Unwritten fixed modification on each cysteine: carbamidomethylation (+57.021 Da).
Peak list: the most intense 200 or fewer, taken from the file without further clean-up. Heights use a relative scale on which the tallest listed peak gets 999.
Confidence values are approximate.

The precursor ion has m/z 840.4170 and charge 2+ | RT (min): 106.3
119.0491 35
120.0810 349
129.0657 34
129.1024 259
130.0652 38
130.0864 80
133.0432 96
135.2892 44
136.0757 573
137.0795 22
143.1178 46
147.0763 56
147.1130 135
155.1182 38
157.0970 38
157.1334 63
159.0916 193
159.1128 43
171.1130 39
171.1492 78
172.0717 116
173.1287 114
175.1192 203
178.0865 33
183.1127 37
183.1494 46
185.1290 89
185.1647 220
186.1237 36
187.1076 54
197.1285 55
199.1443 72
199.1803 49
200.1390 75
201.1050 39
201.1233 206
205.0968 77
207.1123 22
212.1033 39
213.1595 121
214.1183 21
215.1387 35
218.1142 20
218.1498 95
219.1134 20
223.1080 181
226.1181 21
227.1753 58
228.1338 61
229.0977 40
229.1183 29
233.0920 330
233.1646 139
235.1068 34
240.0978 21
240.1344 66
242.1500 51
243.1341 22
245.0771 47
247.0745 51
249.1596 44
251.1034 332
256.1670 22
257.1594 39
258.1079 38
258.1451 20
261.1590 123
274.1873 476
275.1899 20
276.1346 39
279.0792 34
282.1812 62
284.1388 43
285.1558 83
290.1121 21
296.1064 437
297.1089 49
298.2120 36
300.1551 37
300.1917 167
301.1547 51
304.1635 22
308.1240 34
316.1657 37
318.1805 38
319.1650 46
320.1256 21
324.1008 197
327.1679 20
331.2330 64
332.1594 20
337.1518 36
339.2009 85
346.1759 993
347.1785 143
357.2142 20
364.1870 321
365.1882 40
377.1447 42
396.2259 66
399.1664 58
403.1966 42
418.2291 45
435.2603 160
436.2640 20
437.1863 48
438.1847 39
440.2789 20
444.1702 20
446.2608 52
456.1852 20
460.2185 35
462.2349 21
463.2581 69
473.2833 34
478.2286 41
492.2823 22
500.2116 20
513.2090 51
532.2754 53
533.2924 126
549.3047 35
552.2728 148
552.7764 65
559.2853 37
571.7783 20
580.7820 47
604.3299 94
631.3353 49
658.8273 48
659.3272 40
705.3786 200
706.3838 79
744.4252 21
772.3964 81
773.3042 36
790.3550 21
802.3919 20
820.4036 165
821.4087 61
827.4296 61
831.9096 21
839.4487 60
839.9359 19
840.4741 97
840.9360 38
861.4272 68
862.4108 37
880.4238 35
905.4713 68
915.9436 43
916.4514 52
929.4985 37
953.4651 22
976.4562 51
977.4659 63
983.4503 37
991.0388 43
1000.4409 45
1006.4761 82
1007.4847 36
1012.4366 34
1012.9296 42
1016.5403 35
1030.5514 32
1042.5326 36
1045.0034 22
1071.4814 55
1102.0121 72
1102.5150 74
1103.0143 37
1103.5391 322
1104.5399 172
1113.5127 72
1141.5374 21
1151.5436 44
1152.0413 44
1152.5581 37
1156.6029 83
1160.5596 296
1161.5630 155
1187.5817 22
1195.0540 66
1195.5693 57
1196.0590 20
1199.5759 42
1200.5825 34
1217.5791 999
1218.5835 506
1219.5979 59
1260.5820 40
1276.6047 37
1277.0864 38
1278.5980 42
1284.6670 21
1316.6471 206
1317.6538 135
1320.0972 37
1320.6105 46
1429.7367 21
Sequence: YSLVGGPWDTASDLAK
Reliability: 0.99
PTMs: none
Mass error: -0.5 ppm
Matched intensity: 56%
Bond coverage: 14 of 15
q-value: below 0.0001
Taxon: Nematostella vectensis
Order taken from the database: Y1-S2
Peak assignments: 129.1024 = y1-H2O | 130.0864 = y1-NH3 | 136.0757 = imm(Y) | 137.0795 = imm(Y) 13C | 147.1130 = y1 | 157.0970 = int. VG | 157.1334 = int. LA-CO | 159.0916 = imm(W) | 185.1290 = int. LA | 185.1647 = int. LV-CO | 200.1390 = y2-H2O | 201.1233 = y2-NH3 | 212.1033 = int. GGP | 213.1595 = int. LV | 214.1183 = int. VGG | 218.1498 = y2 | 223.1080 = a2 | 229.1183 = int. DL | 233.0920 = b2-H2O | 251.1034 = b2 | 282.1812 = int. SLV-H2O | 284.1388 = int. PW | 300.1551 = int. DLA | 300.1917 = int. SLV | 331.2330 = y3 | 346.1759 = b3-H2O | 347.1785 = b3-H2O 13C | 357.2142 = int. SLVG | 364.1870 = b3 | 365.1882 = b3 13C | 399.1664 = int. PWD | 435.2603 = a4 | 436.2640 = a4 13C | 446.2608 = y4 | 456.1852 = int. GPWD | 463.2581 = b4 | 500.2116 = int. PWDT | 533.2924 = y5 | 552.2728 = y10++ | 552.7764 = y10++ 13C | 559.2853 = b6-H2O | 571.7783 = y11-H2O++ | 580.7820 = y11++ | 604.3299 = y6 | 658.8273 = y13++ | 659.3272 = y13++ 13C | 705.3786 = y7 | 706.3838 = y7 13C | 802.3919 = y8-H2O | 820.4036 = y8 | 821.4087 = y8 13C | 831.9096 = p-NH3++ | 1006.4761 = y9 | 1007.4847 = y9 13C | 1103.5391 = y10 | 1104.5399 = y10 13C | 1160.5596 = y11 | 1161.5630 = y11 13C | 1199.5759 = y12-H2O | 1200.5825 = y12-H2O 13C | 1217.5791 = y12 | 1218.5835 = y12 13C | 1316.6471 = y13 | 1317.6538 = y13 13C | 1429.7367 = y14

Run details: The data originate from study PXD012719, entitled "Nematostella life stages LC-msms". The sample was taken from Nematostella vectensis. Enzyme used for proteolysis: trypsin. Instrument = Q Exactive; fragmentation = HCD.